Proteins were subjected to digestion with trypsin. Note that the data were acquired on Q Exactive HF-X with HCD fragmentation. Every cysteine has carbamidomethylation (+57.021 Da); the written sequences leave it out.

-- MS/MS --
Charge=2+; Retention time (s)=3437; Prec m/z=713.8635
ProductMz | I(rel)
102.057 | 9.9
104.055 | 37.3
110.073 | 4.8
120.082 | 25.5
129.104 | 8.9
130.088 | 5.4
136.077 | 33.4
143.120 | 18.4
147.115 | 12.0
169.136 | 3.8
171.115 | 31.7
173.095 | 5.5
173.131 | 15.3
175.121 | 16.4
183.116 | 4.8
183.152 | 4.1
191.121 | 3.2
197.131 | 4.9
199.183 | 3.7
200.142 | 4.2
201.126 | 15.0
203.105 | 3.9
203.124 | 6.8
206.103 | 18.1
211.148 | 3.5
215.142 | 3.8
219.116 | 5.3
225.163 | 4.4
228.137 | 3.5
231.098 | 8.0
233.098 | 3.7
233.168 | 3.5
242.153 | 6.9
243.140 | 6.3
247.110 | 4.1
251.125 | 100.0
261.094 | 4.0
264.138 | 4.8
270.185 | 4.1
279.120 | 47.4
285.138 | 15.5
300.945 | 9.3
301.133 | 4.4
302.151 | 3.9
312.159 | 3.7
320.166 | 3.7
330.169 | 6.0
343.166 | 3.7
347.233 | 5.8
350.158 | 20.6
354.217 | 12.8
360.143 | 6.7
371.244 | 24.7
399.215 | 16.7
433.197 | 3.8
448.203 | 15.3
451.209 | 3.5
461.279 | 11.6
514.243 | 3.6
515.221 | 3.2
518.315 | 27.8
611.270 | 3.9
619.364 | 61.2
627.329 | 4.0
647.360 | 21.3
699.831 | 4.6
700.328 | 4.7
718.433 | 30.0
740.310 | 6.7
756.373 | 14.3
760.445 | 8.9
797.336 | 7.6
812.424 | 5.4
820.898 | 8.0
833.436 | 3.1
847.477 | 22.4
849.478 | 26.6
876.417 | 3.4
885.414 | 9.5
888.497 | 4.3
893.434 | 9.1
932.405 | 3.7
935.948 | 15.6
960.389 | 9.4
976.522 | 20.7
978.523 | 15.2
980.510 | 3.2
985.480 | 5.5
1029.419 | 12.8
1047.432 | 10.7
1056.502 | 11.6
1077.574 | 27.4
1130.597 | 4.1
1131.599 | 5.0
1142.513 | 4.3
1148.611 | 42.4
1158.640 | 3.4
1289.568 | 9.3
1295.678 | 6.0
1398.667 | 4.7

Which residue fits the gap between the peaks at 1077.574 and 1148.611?
The separation is 71.037, consistent with alanine (A) at residue mass 71.037.

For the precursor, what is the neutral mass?
1425.712 Da, i.e. (m/z − 1.00728) × 2.

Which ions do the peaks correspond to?
- y1 +K, 147.115
- y3 +SI, 347.233
- y4 +N, 461.279
- y5 +W, 647.360
- y6 +I, 760.445
- y7 +S, 847.477
- y8 +E, 976.522
- y9 +T, 1077.574
- y10 +A, 1148.611
- y11 +F, 1295.678
- b2 +MF, 279.120
- b3 +A, 350.158
- b4 +T, 451.209
- y1-H2O, 129.104
- y1-NH3, 130.088
- y10-H2O, 1130.597
- b4-H2O, 433.197
- a2, 251.125
- int ESI-H2O, 312.159
- int FAT, 320.166
- int ESI, 330.169
- Imm-E, 102.057
- Imm-M, 104.055
- Imm-F, 120.082
- y10-H2O M+1, 1131.599

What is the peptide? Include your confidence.
MFATESIWNSIK
Conf.: secure, 99%

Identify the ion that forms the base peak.
The ion a2 accounts for m/z 251.125: the first 2 residues (MF), charge 1+, minus CO.

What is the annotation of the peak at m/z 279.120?
What appears at m/z 279.120 is b2, namely the first 2 residues (MF), charge 1+.

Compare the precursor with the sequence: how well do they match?
The calculated m/z comes out at 713.8554, for an error of +11.4 ppm.

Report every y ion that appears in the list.
y1, y3, y4, y5, y6, y7, y8, y9, y10 and y11.